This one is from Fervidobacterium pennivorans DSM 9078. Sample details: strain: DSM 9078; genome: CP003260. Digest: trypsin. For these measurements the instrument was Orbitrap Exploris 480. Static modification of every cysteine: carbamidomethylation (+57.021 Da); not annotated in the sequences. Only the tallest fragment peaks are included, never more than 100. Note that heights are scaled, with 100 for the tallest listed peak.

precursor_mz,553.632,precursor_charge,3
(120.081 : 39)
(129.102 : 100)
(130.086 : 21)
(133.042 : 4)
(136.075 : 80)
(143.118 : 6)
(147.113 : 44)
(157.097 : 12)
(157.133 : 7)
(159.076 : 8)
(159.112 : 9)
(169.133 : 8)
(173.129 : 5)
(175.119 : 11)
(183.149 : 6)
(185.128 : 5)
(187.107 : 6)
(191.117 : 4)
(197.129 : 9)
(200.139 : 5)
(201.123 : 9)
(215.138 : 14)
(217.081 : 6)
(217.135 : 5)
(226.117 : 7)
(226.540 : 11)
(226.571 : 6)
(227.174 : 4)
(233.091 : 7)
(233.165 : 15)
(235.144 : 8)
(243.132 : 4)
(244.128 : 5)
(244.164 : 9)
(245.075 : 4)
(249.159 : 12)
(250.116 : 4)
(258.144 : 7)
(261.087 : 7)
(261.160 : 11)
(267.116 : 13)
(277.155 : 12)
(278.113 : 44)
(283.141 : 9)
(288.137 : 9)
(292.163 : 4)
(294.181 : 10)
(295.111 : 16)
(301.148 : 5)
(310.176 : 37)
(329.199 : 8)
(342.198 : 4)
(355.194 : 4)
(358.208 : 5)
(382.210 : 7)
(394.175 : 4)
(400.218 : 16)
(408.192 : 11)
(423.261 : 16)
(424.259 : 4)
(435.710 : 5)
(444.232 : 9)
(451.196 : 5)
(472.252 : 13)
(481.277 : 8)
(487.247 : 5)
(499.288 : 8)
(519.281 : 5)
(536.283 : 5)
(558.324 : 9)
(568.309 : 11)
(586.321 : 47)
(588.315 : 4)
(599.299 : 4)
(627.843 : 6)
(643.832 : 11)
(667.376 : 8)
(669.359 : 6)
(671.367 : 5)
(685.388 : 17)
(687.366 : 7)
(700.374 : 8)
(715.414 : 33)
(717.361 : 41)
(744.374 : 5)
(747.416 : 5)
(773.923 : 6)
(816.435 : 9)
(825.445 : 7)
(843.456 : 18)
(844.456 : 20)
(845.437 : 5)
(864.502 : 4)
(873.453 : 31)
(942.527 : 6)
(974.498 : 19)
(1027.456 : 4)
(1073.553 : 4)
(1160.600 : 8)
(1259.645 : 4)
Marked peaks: 129.102 is a2, 130.086 is y1-NH3, 136.075 is imm. Y, 147.113 is y1, 157.097 is b2, 159.076 is int. TG, 159.112 is int. VS-CO, 173.129 is int. VT-CO, 187.107 is int. VS, 201.123 is int. VT, 244.128 is a3, 249.159 is int. YL-CO, 258.144 is int. VTG, 267.116 is int. MY-CO, 277.155 is int. YL, 288.137 is int. GVM, 292.163 is y2-H2O, 295.111 is int. MY, 301.148 is int. GDK, 310.176 is y2, 382.210 is b4-H2O, 400.218 is b4, 408.192 is int. MYL, 423.261 is y3, 481.277 is b5-H2O, 499.288 is b5, 558.324 is a6, 568.309 is b6-H2O, 586.321 is b6, 667.376 is b7-H2O, 685.388 is b7, 717.361 is y5, 816.435 is y6, 825.445 is b9-H2O, 843.456 is b9, 844.456 is b9+i, 873.453 is y7, 942.527 is b10, 974.498 is y8, 1073.553 is b11, 1160.600 is y10
Best hit: VGDKVSVTGVMYLYK
Probability correct: 99%
Other contenders: -
PTMs: none | Formula: C76H123N17O22S | Monoisotopic mass: 1657.8749 Da | Share of listed intensity explained: 60% | Bond coverage: 12 of 14 | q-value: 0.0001 | Protein: Nucleotide-binding protein (Ferpe_2002, H9UEV7) | Residues: 166-180 | Measured neutral mass: 1657.874 Da | Order not shown by the fragments: V1-G2, D3-K4